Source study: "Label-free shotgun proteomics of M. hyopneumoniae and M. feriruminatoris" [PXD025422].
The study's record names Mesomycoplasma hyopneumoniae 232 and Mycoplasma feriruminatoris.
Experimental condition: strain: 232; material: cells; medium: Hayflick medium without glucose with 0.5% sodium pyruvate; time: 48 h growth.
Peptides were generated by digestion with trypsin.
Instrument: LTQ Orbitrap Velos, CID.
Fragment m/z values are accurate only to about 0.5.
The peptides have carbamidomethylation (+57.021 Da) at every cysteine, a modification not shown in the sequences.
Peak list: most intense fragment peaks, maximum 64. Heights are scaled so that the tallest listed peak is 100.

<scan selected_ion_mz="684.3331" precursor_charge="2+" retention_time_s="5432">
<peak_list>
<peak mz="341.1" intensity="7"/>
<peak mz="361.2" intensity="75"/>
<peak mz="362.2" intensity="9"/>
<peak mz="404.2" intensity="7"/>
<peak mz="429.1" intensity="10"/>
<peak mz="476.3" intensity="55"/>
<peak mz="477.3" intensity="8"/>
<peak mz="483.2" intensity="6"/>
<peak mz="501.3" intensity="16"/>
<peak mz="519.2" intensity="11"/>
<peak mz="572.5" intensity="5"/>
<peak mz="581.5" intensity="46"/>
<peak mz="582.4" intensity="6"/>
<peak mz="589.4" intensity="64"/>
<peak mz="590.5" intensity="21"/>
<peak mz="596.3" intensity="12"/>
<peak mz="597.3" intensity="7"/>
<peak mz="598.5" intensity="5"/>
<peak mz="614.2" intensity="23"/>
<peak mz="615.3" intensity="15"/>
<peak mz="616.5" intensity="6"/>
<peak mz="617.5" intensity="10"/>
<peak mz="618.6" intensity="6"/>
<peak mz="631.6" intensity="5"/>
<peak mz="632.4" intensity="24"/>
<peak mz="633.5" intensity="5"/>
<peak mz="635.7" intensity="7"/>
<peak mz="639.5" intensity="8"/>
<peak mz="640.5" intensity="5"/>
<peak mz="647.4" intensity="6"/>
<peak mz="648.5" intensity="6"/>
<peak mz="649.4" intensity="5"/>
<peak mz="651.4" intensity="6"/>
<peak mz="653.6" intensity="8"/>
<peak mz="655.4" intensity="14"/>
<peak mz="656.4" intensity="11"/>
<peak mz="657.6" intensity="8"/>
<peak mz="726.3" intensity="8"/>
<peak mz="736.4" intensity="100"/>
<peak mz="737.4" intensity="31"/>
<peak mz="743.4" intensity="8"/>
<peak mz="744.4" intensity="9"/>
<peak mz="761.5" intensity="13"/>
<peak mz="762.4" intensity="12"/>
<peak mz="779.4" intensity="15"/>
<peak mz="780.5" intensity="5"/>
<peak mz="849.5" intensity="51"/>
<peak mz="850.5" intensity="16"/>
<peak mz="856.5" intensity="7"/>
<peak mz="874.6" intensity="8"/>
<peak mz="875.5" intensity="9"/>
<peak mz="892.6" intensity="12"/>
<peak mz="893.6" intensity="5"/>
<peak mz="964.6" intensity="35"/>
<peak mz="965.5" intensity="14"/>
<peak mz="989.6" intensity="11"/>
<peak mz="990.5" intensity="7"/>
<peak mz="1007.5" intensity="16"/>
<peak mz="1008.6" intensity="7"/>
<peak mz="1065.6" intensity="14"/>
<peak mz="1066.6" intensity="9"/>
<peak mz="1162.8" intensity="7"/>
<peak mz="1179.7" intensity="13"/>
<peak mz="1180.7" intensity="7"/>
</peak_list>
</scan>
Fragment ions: y2 +WR (361.2), y3 +D (476.3), y4 +L (589.4), y5 +F (736.4), y6 +L (849.5), y7 +D (964.6), y8 +T (1065.6), y9 +N (1179.7), b4 (404.2), b5 +D (519.2), b6 +L (632.4), b7 +F (779.4), b8 +L (892.6), b9 +D (1007.5), y9-H2O²⁺ (581.5), b5-H2O (501.3), b7-H2O (761.5), b8-H2O (874.6), b8-NH3 (875.5), y2+i (362.2), y3+i (477.3), y4+i (590.5), b6+i (633.5), y5+i (737.4), b7+i (780.5), y6+i (850.5), b8+i (893.6), y7+i (965.5), b9+i (1008.6), y8+i (1066.6), y9+i (1180.7)
Shortlist: {"STNTDLFLDWR": "99%"}
PTMs: none; Error: -0.1 ppm; Explained intensity: 72%; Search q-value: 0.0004; Source protein: Lppt protein (mhp384, Q600S0); Species: Mesomycoplasma hyopneumoniae; Precursor neutral mass: 1366.652 Da; Stretches of unproven order: S1-T2, W10-R11